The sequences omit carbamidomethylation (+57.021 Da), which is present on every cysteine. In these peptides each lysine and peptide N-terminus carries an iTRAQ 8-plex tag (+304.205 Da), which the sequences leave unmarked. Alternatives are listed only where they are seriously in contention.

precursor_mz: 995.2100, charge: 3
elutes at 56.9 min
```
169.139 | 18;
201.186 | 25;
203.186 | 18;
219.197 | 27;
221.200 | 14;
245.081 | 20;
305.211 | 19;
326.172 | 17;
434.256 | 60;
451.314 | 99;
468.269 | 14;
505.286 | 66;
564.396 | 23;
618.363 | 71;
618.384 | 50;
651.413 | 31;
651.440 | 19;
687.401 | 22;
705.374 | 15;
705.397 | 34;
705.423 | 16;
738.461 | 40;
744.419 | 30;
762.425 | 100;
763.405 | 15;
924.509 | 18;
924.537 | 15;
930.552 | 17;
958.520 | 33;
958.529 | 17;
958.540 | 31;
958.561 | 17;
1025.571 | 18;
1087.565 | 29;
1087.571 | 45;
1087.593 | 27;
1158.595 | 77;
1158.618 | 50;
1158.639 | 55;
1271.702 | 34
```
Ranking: {"EALSGPVEALLDEASGDTWSSIK": "99%"}
Mods: only the fixed ones
Calculated mass: 2982.5647 Da
Precursor error: +14.6 ppm
Bond coverage: 15 of 22
Labelled peaks: b5 (762.425), y1 (451.314), b2 (505.286), b1 (434.256), b9 (1158.639), b3 (618.384), y4 (738.461), b4 (705.397), b10 (1271.702), b5-H2O (744.419), b8 (1087.593), y2 (564.396), b4-H2O (687.401), whole tag (305.211), y3 (651.440), y6 (1025.571), b7 (958.561), internal PVE (326.172), a7 (930.552), y5 (924.537)

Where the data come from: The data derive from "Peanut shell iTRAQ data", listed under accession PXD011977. The sample comes from Arachis hypogaea. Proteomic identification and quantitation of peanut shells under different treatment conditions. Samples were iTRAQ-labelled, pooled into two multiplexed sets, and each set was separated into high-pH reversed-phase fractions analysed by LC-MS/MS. Recorded for this sample: run type: fraction series; material: shell; extract: high-pH reversed-phase peptide fraction; itraq channels: mixed treatment conditions. Proteins were proteolysed with trypsin. The experiment used TripleTOF 5600 as its mass spectrometer.